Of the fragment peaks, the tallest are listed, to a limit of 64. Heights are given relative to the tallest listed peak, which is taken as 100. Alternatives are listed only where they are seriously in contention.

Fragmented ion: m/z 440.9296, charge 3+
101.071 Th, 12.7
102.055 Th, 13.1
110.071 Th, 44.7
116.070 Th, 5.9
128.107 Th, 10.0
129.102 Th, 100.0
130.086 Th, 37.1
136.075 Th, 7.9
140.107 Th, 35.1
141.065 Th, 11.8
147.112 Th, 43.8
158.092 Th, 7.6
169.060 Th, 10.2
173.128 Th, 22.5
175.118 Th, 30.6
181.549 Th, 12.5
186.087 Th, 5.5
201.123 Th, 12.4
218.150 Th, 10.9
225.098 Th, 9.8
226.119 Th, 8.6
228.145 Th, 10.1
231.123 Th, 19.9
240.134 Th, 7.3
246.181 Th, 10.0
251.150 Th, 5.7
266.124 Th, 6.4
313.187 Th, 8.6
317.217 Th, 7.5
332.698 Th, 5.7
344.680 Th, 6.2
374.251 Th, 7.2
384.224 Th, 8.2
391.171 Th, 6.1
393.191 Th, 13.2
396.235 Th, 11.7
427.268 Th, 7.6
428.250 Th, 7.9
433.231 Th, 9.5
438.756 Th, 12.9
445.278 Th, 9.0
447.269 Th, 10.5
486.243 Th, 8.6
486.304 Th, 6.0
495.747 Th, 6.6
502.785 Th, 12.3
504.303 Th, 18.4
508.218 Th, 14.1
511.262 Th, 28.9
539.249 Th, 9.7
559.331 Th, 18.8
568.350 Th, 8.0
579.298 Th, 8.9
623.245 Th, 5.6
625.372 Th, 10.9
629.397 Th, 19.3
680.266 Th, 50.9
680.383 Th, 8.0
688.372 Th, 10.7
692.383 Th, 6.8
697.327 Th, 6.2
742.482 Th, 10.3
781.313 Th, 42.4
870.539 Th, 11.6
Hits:
1. ANKHQIK[Propionyl]QAVK (confidence 90%)
Mods: propionylation on K7
Elemental formula: C58H101N19O16
Intensity explained: 46%
Bonds covered: 10 of 10
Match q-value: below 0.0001
Organism: Homo sapiens
Measured neutral mass: 1319.767 Da
Labelled peaks:
ion	m/z
y1	147.112
y2	246.181
y3	317.217
y4	445.278
y5	629.397
y6	742.482
y7	870.539
y8^2	504.303
y9^2	568.350
y10^2	625.372
b2	186.087
b5	579.298
b6	692.383
b7^2	438.756
b8^2	502.785
y1-H2O	129.102
y1-NH3	130.086
y4-H2O	427.268
y4-NH3	428.250
b2-NH3	169.060
b4-H2O	433.231
a2	158.092
internal K[Propionyl]QA	384.224
imm. Q	101.071
imm. H	110.071

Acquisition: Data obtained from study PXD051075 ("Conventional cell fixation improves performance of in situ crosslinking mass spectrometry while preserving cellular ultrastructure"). The study's record names Escherichia coli and Homo sapiens. The study tests whether pre-fixing cells with 4% formaldehyde, optionally followed by Triton X-100 permeabilization, preserves cell structure and improves in situ protein labeling and crosslinking for crosslinking mass spectrometry. These runs are monovalent NHS-ester labeling experiments in A549 lung carcinoma cells, comparing live cells with formaldehyde-fixed and fixed plus permeabilized cells, to measure the percent of the proteome labeled. Sample conditions: strain: A549; material: cells; treatment: 4% formaldehyde fixation; dose: 1 mM labeling reagent; time: 30 min labeling; medium: Ham's F-12K with 10% FBS. Cleaved with trypsin. The measurements used Orbitrap Eclipse as the mass spectrometer and HCD for fragmentation.